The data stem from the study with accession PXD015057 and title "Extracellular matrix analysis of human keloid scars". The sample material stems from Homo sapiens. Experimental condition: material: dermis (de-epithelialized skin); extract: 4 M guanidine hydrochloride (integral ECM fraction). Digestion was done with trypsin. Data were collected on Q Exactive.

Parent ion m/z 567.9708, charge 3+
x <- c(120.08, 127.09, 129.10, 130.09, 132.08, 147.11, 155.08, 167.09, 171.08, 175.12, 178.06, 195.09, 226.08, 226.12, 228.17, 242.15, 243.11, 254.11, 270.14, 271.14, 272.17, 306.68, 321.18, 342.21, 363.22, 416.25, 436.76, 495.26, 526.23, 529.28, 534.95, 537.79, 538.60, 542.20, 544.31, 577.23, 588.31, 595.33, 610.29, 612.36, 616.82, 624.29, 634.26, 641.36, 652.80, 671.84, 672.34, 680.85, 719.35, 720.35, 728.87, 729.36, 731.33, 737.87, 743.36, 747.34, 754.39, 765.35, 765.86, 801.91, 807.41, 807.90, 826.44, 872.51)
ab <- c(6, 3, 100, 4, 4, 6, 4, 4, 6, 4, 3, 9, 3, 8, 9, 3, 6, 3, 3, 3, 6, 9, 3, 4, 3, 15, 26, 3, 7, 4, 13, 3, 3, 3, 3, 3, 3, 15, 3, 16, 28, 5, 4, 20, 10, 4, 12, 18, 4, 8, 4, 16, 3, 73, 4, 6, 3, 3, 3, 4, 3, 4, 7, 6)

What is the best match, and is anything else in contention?
- VKNQGTSDFLPSRPR (confidence 99%)

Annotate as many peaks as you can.
immonium F: 120.08
y1: 175.12
b2: 228.17
int. NQ: 243.11
y2: 272.17
y5²⁺: 306.68
b3: 342.21
y6²⁺: 363.22
y7²⁺: 436.76
y9-NH3²⁺: 529.28
y14³⁺: 534.95
y9²⁺: 537.79
y10²⁺: 588.31
y5-NH3: 595.33
y5: 612.36
y11²⁺: 616.82
y12-H2O²⁺: 671.84
y12-NH3²⁺: 672.34
y12²⁺: 680.85
y13-H2O²⁺: 728.87
y13-NH3²⁺: 729.36
y13²⁺: 737.87
y14²⁺: 801.91
y7: 872.51